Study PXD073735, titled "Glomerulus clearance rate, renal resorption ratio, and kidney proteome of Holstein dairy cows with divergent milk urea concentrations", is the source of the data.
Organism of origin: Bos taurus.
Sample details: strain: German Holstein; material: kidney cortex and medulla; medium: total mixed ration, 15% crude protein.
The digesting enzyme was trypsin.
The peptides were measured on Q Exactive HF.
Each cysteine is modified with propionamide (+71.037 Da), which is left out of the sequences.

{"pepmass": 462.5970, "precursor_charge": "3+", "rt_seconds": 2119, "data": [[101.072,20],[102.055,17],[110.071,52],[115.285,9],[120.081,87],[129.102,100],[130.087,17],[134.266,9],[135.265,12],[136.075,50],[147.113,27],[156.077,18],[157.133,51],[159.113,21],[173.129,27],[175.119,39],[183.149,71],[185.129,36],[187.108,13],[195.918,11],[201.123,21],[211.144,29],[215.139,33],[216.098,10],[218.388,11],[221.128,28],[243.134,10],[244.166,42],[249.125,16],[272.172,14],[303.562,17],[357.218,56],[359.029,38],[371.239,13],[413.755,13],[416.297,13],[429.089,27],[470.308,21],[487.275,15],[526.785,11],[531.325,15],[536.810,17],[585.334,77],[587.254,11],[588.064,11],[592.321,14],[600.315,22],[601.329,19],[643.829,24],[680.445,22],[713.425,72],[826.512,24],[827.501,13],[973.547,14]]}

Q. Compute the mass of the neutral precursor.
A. Subtract 1.00728 from the m/z and multiply the result by 3: 1384.769 Da.

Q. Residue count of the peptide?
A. 12 amino acid residues.

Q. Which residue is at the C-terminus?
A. That is arginine (R).

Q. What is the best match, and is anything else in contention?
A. LAEVSQNIDKLR
Conf.: confident

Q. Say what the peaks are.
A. y1 +R at 175.12; y3 +KL at 416.30; y4 +D at 531.33; y8 at 973.55; y8^2+ at 487.28; y9^2+ +V at 536.81; y10^2+ +E at 601.33; b2 +LA at 185.13; y10-H2O^2+ at 592.32; a2 at 157.13; immonium Q at 101.07; immonium E at 102.06

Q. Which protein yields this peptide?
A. Formin binding protein 1 (FNBP1, G5E6K6), residues 486 to 497.

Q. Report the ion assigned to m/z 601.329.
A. m/z 601.329 is y10^2+: the last 10 residues (EVSQNIDKLR), charge 2+.

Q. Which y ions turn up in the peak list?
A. y1, y3, y4, y8, y9 and y10.